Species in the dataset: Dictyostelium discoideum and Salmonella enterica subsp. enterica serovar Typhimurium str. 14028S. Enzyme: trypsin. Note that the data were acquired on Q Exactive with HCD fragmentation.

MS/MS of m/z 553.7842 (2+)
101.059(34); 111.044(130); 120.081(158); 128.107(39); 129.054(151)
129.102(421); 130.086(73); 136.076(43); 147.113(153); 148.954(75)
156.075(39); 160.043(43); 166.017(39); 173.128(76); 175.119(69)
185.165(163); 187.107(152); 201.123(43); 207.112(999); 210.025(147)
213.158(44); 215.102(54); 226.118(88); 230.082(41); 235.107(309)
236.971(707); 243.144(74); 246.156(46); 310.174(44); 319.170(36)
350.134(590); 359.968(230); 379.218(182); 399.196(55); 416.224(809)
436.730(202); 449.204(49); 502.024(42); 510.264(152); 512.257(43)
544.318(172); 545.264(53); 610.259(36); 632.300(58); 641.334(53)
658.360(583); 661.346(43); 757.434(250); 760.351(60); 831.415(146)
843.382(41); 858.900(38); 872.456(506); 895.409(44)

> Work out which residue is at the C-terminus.
Arginine, i.e. R.

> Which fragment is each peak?
207.11 -> a2, 416.22 -> y4, 350.13 -> b3, 658.36 -> y6, 872.46 -> y8, 235.11 -> b2, 757.43 -> y7, 436.73 -> y8^2, 379.22 -> y7^2, 544.32 -> y5, 120.08 -> Imm-F, 187.11 -> int DV-CO, 510.26 -> y9^2, 243.14 -> int NK, 175.12 -> y1, 399.20 -> y4-NH3, 215.10 -> int DV, 641.33 -> y6-NH3, 545.26 -> precursor-NH3^2, 449.20 -> b4, 319.17 -> y3

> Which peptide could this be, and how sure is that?
  SFDVNKPGSR | secure, 99%

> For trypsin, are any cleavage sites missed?
No site was missed.